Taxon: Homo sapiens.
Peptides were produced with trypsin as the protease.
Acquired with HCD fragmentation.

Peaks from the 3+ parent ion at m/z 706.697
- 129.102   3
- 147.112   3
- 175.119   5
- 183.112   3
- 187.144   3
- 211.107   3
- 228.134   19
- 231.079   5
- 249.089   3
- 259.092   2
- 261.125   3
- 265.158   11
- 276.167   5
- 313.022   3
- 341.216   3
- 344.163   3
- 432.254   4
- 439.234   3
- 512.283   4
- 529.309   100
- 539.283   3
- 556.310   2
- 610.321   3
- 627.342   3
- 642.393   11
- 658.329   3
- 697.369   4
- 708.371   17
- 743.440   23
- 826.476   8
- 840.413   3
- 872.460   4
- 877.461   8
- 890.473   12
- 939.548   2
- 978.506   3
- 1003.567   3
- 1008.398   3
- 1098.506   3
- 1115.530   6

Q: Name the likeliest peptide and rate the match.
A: LNINTATEEELM[+15.9949]TLPGVTR
Posterior probability: 0.99

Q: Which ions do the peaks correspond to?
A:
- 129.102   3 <unknown>
- 147.112   3 <unknown>
- 175.119   5 <y1>
- 183.112   3 <unknown>
- 187.144   3 <unknown>
- 211.107   3 <b2-NH3>
- 228.134   19 <b2>
- 231.079   5 <int(M[+15.9949]T-H2O)>
- 249.089   3 <int(M[+15.9949]T)>
- 259.092   2 <int(EE)>
- 261.125   3 <int(LM[+15.9949])>
- 265.158   11 <y5(2+)>
- 276.167   5 <y2>
- 313.022   3 <unknown>
- 341.216   3 <b3>
- 344.163   3 <unknown>
- 432.254   4 <y4>
- 439.234   3 <unknown>
- 512.283   4 <y5-NH3>
- 529.309   100 <y5>
- 539.283   3 <b5-NH3>
- 556.310   2 <b5>
- 610.321   3 <b6-NH3>
- 627.342   3 <b6>
- 642.393   11 <y6>
- 658.329   3 <unknown>
- 697.369   4 <unknown>
- 708.371   17 <unknown>
- 743.440   23 <y7>
- 826.476   8 <y8-CH4SO>
- 840.413   3 <b8-NH3>
- 872.460   4 <y8-H2O>
- 877.461   8 <unknown>
- 890.473   12 <y8>
- 939.548   2 <unknown>
- 978.506   3 <unknown>
- 1003.567   3 <y9>
- 1008.398   3 <unknown>
- 1098.506   3 <b10-NH3>
- 1115.530   6 <b10>